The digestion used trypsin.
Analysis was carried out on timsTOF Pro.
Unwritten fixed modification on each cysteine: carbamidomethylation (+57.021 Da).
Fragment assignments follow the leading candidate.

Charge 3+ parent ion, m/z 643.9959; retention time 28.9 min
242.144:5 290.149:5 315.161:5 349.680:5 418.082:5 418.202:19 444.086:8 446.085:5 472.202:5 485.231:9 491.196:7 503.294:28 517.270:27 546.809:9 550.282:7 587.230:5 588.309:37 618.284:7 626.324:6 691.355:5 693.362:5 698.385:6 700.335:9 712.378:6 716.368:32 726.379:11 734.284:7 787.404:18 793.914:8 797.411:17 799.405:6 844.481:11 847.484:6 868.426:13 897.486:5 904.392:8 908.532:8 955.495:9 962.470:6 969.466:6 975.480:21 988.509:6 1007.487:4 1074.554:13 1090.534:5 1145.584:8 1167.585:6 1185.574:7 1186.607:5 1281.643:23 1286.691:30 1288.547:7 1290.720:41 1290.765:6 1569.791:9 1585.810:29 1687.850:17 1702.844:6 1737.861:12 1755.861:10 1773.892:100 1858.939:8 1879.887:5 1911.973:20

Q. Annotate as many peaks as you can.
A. 290.149 -> y2 +DR; 418.202 -> y3 +Q; 517.270 -> y4 +V; 588.309 -> y5 +A; 716.368 -> y6 +Q; 787.404 -> y7 +A; 975.480 -> y9 +ST; 1074.554 -> y10 +V; 1145.584 -> y11 +A; 691.355 -> y13++ +VH; 1585.810 -> y15 +GF; 1773.892 -> y17 +ST; 955.495 -> b10; 1755.861 -> b18; 349.680 -> y6-H2O++; 1737.861 -> b18-H2O

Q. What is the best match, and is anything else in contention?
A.
1. GVSTGFVHAVSTAQAVQDR [0.99]

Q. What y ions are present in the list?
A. y2, y3, y4, y5, y6, y7, y9, y10, y11, y13, y15 and y17.

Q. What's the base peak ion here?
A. m/z 1773.892 = y17; the last 17 residues (STGFVHAVSTAQAVQDR), charge 1+.

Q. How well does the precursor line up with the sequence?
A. m/z calculated: 643.9974. Resulting error: -2.4 ppm.

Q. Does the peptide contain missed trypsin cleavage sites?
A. Missed cleavages: none.